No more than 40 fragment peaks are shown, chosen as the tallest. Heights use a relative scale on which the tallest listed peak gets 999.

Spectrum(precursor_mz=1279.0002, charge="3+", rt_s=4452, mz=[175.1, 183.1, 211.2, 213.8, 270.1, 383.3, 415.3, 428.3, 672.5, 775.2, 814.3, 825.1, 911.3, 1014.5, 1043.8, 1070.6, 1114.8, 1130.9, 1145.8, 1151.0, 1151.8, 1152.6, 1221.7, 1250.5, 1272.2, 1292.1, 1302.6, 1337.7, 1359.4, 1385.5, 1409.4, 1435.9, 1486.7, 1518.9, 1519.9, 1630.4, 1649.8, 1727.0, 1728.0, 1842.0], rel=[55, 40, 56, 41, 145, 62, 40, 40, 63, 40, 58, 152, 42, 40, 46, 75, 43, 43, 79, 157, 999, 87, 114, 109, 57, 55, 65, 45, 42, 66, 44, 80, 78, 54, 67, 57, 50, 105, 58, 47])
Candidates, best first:
  TAPLPPASQTTPLQMALNGKPAPPPQSQSPEVEQLGR at M+1	weak, 45%
  TAPLPPASQTTPLQMALN[Deamidated]GKPAPPPQSQSPEVEQLGR	very weak, 15%
  TAPLPPASQTTPLQMALNGKPAPPPQSQ[Deamidated]SPEVEQLGR	very weak, 10%
  TAPLPPASQTTPLQMALNGKPAPPPQ[Deamidated]SQSPEVEQLGR	very weak, 10%
Protein: Nuclear pore complex protein Nup98-Nup96 (NUP98, P52948) | Position in protein: 906-942
Fragment annotation, assuming the first: 175.1 = y1; 270.1 = b3; 383.3 = b4; 825.1 = y15++; 1014.5 = y9; 1151.0 = y22++; 1221.7 = y35+++; 1337.7 = b27-H2O++; 1385.5 = y26++; 1435.9 = y27++; 1486.7 = y28++

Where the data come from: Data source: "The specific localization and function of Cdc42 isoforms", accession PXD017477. Sample from Homo sapiens. Conditions of this sample: strain: HEK; material: cell lysate; extract: GFP-Trap immunoprecipitation, on-bead trypsin/LysC digest; time: 2 days after transfection. enzyme=trypsin. Acquisition details: instrument Orbitrap Fusion, fragmentation HCD. Fragment masses are of low resolution, good to about 0.5 m/z.